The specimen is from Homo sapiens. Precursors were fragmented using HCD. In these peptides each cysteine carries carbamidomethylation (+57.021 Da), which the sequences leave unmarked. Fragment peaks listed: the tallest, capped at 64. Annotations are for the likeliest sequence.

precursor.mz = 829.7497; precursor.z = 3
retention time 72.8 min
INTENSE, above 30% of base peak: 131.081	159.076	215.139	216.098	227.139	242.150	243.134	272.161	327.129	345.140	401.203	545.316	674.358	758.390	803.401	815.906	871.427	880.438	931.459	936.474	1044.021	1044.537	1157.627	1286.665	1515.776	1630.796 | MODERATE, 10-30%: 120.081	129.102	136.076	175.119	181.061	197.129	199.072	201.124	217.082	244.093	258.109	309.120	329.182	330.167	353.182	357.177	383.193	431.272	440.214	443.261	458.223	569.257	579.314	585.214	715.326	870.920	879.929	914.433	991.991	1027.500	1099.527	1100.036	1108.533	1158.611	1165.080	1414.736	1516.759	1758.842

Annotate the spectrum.
y3 +RQK = 431.272 | y4 +N = 545.316 | y5 +E = 674.358 | y6 +E = 803.401 | y7 +Q = 931.459 | y8 +L = 1044.537 | y9 +L = 1157.627 | y9++ = 579.314 | y10 +E = 1286.665 | y11 +Q = 1414.736 | y12 +T = 1515.776 | y12++ = 758.390 | y13 +D = 1630.796 | y13++ = 815.906 | y14 +Q = 1758.842 | y14++ = 879.929 | y15++ +L = 936.474 | y17++ +SQ = 1044.021 | y18++ +E = 1108.533 | y19++ +L = 1165.080 | b2 +SA = 159.076 | b3 +L = 272.161 | b4 +E = 401.203 | y1-H2O = 129.102 | y7-NH3 = 914.433 | y14-H2O++ = 870.920 | y14-NH3++ = 871.427 | y16-NH3++ = 991.991 | y18-H2O++ = 1099.527 | y18-NH3++ = 1100.036 | b4-H2O = 383.193 | a2 = 131.081 | int. ES-H2O = 199.072 | int. LE-CO = 215.139 | int. SQ = 216.098 | int. ES = 217.082 | int. QL = 242.150 | int. LE = 243.134 | int. QD = 244.093 | int. QE = 258.109 | int. ESQ-H2O = 327.129 | int. SQL = 329.182 | int. LES = 330.167 | int. ESQ = 345.140 | int. LQD = 357.177 | int. LESQ = 458.223

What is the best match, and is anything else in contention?
SALESQLQDTQELLQEENRQK (confidence 99%)

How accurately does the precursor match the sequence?
Against the calculated m/z of 829.7489, the error is +1.0 ppm.